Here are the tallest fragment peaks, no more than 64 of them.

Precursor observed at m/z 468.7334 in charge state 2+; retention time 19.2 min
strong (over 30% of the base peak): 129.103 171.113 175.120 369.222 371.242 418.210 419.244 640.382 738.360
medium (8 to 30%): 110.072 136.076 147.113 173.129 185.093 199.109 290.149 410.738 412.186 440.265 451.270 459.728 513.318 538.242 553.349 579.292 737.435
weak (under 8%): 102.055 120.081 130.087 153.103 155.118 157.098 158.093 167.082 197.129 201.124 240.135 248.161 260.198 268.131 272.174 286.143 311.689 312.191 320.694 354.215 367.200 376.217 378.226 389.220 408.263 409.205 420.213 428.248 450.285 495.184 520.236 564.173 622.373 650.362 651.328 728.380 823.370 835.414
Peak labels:
175.120 → y1 +R
371.242 → y3 +PV
538.242 → y4 +S[Phospho]
651.328 → y5 +I
738.360 → y6 +S
835.414 → y7 +P
418.210 → y7 2+
199.109 → b2 +TP
286.143 → b3 +S
158.093 → y1-NH3
354.215 → y3-NH3
440.265 → y4-H3PO4
520.236 → y4-H2O
553.349 → y5-H3PO4
640.382 → y6-H3PO4
320.694 → y6-H3PO4 2+
737.435 → y7-H3PO4
369.222 → y7-H3PO4 2+
409.205 → y7-H2O 2+
268.131 → b3-H2O
171.113 → a2
459.728 → p-H2O 2+
157.098 → int(PS-CO)
167.082 → int(PS-H2O)
173.129 → int(SI-CO)
185.093 → int(PS)
197.129 → int(PV)
201.124 → int(SI)
Hits: {"TPSIS[Phospho]PVR": 0.99}
Modified residues: phosphorylation on S5 | Precursor error: +4.8 ppm | Bond coverage: 6 of 7 | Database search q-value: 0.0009 | Observed mass: 935.452 Da | Residues the ladder does not order: P6-V7

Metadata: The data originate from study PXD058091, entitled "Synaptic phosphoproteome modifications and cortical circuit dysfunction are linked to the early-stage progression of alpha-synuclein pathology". The origin of the sample is Mus musculus. Digestion: trypsin. MS instrument: Orbitrap Fusion Lumos | fragmentation: HCD.